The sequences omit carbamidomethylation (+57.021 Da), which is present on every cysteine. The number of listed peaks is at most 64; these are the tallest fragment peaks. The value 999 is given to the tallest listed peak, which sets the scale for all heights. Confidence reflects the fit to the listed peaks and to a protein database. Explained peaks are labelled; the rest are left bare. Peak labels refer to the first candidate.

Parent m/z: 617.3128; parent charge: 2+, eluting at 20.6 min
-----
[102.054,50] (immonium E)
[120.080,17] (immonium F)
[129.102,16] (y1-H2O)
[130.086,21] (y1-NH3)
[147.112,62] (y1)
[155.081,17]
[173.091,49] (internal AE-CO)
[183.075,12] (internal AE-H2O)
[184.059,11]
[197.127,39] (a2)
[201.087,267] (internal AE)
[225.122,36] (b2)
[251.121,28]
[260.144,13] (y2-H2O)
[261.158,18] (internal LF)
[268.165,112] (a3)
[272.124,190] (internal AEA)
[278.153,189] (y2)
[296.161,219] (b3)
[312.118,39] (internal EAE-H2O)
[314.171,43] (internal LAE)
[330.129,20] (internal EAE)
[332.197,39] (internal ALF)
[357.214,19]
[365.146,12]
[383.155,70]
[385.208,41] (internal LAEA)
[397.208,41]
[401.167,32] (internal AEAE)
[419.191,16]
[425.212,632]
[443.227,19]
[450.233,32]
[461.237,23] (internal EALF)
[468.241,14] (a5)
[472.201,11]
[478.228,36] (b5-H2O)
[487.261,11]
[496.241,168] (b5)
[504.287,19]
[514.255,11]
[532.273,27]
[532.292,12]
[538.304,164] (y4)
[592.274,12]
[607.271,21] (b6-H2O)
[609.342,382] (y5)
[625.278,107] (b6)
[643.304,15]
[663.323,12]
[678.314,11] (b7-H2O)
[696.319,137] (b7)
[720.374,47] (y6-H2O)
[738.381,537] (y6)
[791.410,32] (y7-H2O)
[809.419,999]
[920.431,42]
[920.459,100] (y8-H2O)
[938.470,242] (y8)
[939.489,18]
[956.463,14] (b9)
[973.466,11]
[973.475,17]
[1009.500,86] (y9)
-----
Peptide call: [Gln->pyro-Glu]-QLAEAEALFMK (confidence 99%)
Theoretical neutral mass: 1232.6111 Da; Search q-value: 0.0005; Measured neutral mass: 1232.611 Da

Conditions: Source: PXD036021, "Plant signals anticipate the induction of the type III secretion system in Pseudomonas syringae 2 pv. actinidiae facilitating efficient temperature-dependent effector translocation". Sample origin: Pseudomonas syringae. Experimental condition: material: culture supernatant (secretome); medium: hrp-inducing minimal medium (HIM). Enzyme used for proteolysis: trypsin. The experiment used TripleTOF 5600 as its mass spectrometer.